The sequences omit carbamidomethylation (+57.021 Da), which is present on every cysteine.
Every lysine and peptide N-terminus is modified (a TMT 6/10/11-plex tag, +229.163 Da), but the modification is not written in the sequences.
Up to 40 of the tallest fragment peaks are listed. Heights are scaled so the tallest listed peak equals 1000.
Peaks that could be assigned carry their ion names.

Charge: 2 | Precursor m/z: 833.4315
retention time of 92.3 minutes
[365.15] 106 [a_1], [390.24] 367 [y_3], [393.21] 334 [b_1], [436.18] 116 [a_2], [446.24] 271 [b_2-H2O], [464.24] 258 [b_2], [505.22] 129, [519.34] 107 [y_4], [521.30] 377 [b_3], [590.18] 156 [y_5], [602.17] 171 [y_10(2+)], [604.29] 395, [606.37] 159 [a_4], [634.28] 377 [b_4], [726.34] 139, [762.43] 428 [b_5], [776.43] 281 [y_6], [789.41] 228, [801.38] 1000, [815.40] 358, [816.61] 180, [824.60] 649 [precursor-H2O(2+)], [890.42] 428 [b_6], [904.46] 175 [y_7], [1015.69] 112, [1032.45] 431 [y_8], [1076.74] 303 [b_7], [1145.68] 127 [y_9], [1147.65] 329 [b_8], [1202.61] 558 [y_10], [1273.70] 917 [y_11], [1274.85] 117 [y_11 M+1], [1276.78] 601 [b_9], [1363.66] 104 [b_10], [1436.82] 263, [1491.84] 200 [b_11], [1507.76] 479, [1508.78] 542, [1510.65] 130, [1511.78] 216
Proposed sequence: YAGIQQWAESQR
ID confidence: 99%
Chemical formula: C71[13C]4H113N20[15N]O22
Theoretical neutral mass: 1664.8474 Da
Error: +0.7 ppm
Share of listed intensity explained: 67%
Bond coverage: 11 of 11
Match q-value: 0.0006
Protein match: BOS complex subunit NCLN (PAPYR_1996, A0ABQ8UQJ0)
Organism: Paratrimastix pyriformis
Neutral mass: 1664.848 Da
Cleavage: one end was not made by the enzyme
Stretches of unproven order: none

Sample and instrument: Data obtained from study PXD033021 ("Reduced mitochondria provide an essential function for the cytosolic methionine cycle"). The sample comes from Paratrimastix pyriformis. Sample details: material: cells; tmt channels: differential centrifugation subcellular fractions (LOPIT). Digestion protease: trypsin. Tandem mass spectra were obtained on Orbitrap Fusion by means of CID fragmentation. Fragment masses are of low resolution, good to about 0.5 m/z.